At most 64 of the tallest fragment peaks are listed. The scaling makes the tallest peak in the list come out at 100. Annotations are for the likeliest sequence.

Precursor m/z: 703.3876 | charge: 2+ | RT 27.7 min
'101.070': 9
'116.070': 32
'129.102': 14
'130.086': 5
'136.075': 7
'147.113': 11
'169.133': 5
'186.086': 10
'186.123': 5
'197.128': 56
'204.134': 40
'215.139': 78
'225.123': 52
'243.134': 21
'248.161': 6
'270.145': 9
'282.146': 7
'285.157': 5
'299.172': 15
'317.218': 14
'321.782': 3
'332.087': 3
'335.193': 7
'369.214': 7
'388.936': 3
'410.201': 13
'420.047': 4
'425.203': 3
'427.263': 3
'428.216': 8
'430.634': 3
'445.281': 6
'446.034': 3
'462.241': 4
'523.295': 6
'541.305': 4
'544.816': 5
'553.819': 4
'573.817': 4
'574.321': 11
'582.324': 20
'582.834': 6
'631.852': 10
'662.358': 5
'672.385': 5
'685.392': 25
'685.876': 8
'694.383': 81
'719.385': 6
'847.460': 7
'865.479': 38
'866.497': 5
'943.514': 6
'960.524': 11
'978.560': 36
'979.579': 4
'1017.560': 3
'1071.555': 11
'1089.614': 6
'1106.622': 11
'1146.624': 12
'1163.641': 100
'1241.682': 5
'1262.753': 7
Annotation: 147.11 y1 +K, 204.13 y2 +G, 317.22 y3 +L, 445.28 y4 +Q, 574.32 y5 +E, 865.48 y7 +YK, 978.56 y8 +L, 1106.62 y9 +Q, 553.82 y9^2, 1163.64 y10 +G, 582.32 y10^2, 631.85 y11^2 +V, 243.13 b2 +[Acetyl]-TV, 428.22 b4 +GQ, 541.31 b5 +L, 129.10 y1-H2O, 130.09 y1-NH3, 186.12 y2-H2O, 685.39 y6-NH3, 847.46 y7-H2O, 544.82 y9-H2O^2, 1146.62 y10-NH3, 573.82 y10-NH3^2, 225.12 b2-H2O, 282.15 b3-H2O, 410.20 b4-H2O, 523.30 b5-H2O, 1071.56 b9-H2O, 116.07 a1, 215.14 a2, 694.38 precursor-H2O^2, 186.09 int. GQ, 285.16 int. VGQ, 299.17 int. GQL, 101.07 Q immonium, 136.08 Y immonium
Peptide: [Acetyl]-TVGQLYKEQLGK (confidence 99%)
Modifications: acetylation on the N-terminus; Calculated monoisotopic mass: 1404.7613 Da; Mass error: -0.5 ppm; Bond coverage: 10 of 11; Source protein: Myosin-11 (MYH11, P35749); Location: 652-663; Organism: Homo sapiens; Precursor neutral mass: 1404.761 Da; Order not fixed by the main ion series: Y6-K7

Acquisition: The sample analysed here came from Homo sapiens. Protein digestion was performed with trypsin. Fragmentation: HCD.